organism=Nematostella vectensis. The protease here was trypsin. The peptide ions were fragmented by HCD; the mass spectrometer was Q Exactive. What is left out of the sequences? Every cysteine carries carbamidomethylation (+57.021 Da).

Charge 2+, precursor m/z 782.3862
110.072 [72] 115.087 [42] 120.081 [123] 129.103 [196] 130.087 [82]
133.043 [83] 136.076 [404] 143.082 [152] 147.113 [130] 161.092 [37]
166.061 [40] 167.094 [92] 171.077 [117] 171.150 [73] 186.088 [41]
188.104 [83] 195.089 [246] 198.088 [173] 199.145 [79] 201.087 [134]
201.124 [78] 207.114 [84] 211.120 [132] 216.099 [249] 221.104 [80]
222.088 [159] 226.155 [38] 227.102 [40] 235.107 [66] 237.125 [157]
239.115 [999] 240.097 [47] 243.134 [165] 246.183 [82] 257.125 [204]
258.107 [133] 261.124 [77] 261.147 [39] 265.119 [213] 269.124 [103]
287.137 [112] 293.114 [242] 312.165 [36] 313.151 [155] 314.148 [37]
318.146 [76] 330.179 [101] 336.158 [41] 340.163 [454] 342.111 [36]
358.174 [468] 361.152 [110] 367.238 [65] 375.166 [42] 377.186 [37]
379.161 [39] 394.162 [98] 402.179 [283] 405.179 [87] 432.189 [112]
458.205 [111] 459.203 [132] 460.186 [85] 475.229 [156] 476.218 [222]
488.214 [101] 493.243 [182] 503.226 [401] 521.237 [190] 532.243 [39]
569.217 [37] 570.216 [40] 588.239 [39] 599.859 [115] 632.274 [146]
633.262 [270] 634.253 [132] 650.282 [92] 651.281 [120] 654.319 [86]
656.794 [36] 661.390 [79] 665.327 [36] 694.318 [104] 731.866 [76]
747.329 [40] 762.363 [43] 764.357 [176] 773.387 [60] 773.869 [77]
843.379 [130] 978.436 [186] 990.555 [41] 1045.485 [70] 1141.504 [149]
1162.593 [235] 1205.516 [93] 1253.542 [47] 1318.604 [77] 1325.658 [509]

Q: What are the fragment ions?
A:
mz,ion
110.072,imm(H)
129.103,y1-H2O
130.087,y1-NH3
136.076,imm(Y)
147.113,y1
211.120,a2
221.104,b2-H2O
239.115,b2
246.183,y2
402.179,b3
459.203,b4
651.281,b12-NH3++
654.319,y12-H2O++
661.390,y6
731.866,y13++
773.387,p-H2O++
773.869,p-NH3++
990.555,y9
1162.593,y11
1205.516,b11
1318.604,b12
1325.658,y12

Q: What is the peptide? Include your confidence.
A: THYGDLTDSTNLVK (confidence 90%)

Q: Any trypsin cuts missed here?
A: Zero.